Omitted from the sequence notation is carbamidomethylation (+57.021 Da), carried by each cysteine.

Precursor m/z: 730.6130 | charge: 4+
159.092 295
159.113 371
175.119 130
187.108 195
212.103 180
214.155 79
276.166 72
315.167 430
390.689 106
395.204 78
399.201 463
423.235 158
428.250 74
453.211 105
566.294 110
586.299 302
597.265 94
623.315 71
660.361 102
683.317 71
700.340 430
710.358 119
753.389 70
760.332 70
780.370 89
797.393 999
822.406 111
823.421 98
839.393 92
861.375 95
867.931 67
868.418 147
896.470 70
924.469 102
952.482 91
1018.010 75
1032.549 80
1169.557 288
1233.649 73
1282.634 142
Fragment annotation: 797.393 [y6]; 399.201 [y6++]; 315.167 [b3]; 700.340 [y5]; 159.113 [a2]; 586.299 [y4]; 159.092 [W immonium]; 1169.557 [y10]; 187.108 [b2]; 212.103 [int PN]; 423.235 [y3]; 868.418 [b8-H2O]; 1282.634 [y11]; 175.119 [y1]; 710.358 [y12++]; 390.689 [y6-NH3++]; 453.211 [int DSLH]; 924.469 [y16++]; 780.370 [y6-NH3]; 395.204 [int HLGS]; 428.250 [b4]; 276.166 [y2]; 683.317 [y5-NH3]; 896.470 [y7]; 867.931 [y15++]
Peptide call: SVQINDQTWIDSLHLGSEVPNYFTR
Match confidence: firm
Precursor error: +1.0 ppm
Neutral mass: 2918.423 Da
Order not fixed by the main ion series: S1-V2, N5-W9, D11-L13, G16-E18

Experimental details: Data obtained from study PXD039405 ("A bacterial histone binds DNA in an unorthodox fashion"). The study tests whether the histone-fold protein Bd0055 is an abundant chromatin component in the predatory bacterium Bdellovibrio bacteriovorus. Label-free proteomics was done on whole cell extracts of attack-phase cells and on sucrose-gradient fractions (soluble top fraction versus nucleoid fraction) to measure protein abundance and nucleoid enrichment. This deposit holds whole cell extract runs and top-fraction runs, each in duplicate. The sample: organism: Bdellovibrio bacteriovorus; material: cells; extract: whole cell extract; method: Q Exactive, HCD, 120 min gradient. Digestion of the proteins employed trypsin. Precursor fragmentation: HCD.